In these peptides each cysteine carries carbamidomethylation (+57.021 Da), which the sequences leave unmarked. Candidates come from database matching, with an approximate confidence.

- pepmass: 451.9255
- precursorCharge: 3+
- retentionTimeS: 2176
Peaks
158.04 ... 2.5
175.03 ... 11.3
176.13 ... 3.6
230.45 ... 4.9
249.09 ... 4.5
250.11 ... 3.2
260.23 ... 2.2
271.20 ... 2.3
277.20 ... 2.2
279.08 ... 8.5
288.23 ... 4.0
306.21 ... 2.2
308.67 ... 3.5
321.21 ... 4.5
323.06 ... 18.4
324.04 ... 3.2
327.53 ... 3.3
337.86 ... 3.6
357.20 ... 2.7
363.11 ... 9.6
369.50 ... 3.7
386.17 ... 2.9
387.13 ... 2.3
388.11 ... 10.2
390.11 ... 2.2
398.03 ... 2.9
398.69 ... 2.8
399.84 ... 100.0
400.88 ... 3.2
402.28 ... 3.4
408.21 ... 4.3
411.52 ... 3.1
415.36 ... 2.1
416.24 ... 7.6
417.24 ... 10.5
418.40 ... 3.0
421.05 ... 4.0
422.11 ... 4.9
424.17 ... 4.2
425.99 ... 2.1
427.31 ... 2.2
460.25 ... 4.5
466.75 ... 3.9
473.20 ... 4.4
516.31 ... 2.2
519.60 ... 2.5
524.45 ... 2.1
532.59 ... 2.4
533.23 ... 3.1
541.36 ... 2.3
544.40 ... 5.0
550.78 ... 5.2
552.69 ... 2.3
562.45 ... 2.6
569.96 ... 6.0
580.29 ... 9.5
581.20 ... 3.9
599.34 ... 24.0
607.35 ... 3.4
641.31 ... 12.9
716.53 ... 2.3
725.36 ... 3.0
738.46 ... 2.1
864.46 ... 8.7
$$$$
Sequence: GVPPAPPPPAAVQR
Est. probability: 0.99
Elemental formula: C62H100N18O16 | Theoretical neutral mass: 1352.7565 Da | Intensity explained: 22% | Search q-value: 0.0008
Assignments: y12++ at 599.34, a4 at 323.06, y6 at 641.31, y1 at 175.03, y11++ at 550.78, b5 at 422.11, y4 at 473.20, y9++ at 466.75, y1-NH3 at 158.04, y7 at 738.46

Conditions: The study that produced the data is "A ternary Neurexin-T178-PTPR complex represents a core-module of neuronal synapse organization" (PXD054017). Organisms in this study: Mus musculus and Rattus norvegicus. Conditions of this sample: material: brain membrane fraction; treatment: affinity purification with anti-TAFA2; method: Orbitrap Elite, CID top10. Cleavage enzyme: trypsin. Note that fragmentation was by CID. Low-resolution MS/MS; allow 0.5 m/z on fragment masses.